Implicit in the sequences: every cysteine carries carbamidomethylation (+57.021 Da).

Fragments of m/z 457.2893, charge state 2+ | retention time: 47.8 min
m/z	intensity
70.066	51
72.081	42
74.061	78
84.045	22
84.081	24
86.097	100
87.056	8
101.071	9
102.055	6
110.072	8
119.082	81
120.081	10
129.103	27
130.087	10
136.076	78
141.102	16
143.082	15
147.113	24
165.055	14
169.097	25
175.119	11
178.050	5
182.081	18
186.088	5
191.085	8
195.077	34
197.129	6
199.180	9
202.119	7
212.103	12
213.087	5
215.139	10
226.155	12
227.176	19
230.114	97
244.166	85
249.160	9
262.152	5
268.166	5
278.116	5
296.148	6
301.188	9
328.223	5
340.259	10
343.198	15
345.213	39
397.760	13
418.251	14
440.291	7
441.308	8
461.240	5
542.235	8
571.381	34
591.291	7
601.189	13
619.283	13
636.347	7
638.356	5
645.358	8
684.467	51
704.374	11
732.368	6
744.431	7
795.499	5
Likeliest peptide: TQIIITPK (99%)
Error: -0.4 ppm; Source protein: OmpA family protein (PBR_0350, D8DY01); Protein positions: 262-269; Measured neutral mass: 912.564 Da
Marked peaks: Imm-L/I 86.097; b2 230.114; y2 244.166; a1 74.061; Imm-P 70.066; y6 684.467; y3 345.213; y5 571.381; y1-H2O 129.103; y1 147.113; Imm-K-NH3 84.081; Imm-Q-NH3 84.045; II internal 227.176; b3 343.198; y7-H2O^2+ 397.760; y2-H2O 226.155; b2-H2O 212.103; y1-NH3 130.087; IT internal 215.139; III internal 340.259; II-CO internal 199.180; Imm-Q 101.071; IIIT internal 441.308; y4-H2O 440.291; a2 202.119; IT-H2O internal 197.129; y7-NH3 795.499; b2-NH3 213.087; IIT internal 328.223

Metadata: The sample under study is from Segatella baroniae B14. Conditions of this sample: strain: B14; material: cells; medium: M2-B. Proteins were cut into peptides with trypsin. Mass spectrometer: Q Exactive HF. Fragmentation method: HCD.